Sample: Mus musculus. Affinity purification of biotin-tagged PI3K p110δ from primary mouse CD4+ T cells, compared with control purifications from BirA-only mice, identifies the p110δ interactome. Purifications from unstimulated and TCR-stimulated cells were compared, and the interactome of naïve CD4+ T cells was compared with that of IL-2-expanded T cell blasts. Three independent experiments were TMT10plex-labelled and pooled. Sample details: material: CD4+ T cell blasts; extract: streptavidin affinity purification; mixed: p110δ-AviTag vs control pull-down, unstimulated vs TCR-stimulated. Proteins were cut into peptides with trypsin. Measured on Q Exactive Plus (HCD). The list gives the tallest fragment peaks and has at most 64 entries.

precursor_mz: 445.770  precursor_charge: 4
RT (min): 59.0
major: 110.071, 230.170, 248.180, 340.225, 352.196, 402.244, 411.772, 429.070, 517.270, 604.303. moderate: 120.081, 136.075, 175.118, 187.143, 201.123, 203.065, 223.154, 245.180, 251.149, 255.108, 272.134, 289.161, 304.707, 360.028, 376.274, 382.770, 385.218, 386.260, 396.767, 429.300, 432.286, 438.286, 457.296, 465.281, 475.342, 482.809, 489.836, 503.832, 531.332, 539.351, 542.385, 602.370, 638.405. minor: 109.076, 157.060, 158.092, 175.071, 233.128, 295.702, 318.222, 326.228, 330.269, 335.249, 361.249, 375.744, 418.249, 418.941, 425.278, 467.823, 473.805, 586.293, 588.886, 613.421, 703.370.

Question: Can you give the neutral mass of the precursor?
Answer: 1779.051 Da [(m/z − 1.00728) × 4].

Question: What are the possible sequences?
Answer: TLHIK(+229.16)ALAVSDLNR
Confidence in the match: near certain

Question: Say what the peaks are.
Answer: 175.118 [y1], 289.161 [y2], 402.244 [y3], 517.270 [y4], 604.303 [y5], 703.370 [y6], 352.196 [b3], 465.281 [b4], 411.772 [b5^2], 503.832 [b7^2], 539.351 [b8^2], 588.886 [b9^2], 158.092 [y1-NH3], 272.134 [y2-NH3], 385.218 [y3-NH3], 586.293 [y5-H2O], 438.286 [b6-H2O^2], 187.143 [a2], 175.071 [int SD-CO], 203.065 [int SD], 223.154 [int LH-CO], 251.149 [int LH], 429.300 [int K(+229.16)A], 542.385 [int IK(+229.16)A], 613.421 [int K(+229.16)ALA], 110.071 [imm(H)], 230.170 [tag ion]

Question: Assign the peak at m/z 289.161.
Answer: m/z 289.161 corresponds to y2, i.e. the last 2 residues (NR), charge 1+.

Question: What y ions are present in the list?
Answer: y1, y2, y3, y4, y5 and y6.